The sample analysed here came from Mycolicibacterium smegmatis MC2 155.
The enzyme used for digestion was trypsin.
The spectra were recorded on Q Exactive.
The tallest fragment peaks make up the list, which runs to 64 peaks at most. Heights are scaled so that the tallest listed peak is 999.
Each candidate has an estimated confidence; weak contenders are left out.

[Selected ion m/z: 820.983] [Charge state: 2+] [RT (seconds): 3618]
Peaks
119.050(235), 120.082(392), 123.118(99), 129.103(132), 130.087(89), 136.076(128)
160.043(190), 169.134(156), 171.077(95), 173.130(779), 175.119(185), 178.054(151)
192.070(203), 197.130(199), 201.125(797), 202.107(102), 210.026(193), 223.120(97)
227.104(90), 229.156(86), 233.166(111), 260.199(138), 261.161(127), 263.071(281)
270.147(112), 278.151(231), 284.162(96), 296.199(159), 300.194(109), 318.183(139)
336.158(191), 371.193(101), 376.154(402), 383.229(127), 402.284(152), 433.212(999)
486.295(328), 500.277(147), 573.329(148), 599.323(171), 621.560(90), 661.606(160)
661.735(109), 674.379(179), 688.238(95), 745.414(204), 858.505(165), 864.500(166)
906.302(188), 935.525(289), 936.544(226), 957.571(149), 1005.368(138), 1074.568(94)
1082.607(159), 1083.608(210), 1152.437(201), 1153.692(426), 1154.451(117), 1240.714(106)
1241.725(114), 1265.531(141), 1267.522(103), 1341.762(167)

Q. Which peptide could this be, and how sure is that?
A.
#1 SLVTSPVVLATSPELK | 99%

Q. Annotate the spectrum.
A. 260.199 = y2, 486.295 = y4, 573.329 = y5, 674.379 = y6, 745.414 = y7, 858.505 = y8, 957.571 = y9, 1153.692 = y11, 1240.714 = y12, 1341.762 = y13, 201.125 = b2, 300.194 = b3, 129.103 = y1-H2O, 130.087 = y1-NH3, 383.229 = b4-H2O, 173.130 = a2, 284.162 = internal SPV, 296.199 = internal PVV, 1241.725 = y12 isotope

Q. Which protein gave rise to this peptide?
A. von Willebrand factor, type A (MSMEI_3556, I7GBT4), residues 333 to 348.

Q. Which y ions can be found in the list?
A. y2, y4, y5, y6, y7, y8, y9, y11, y12 and y13.

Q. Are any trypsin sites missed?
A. Zero missed sites.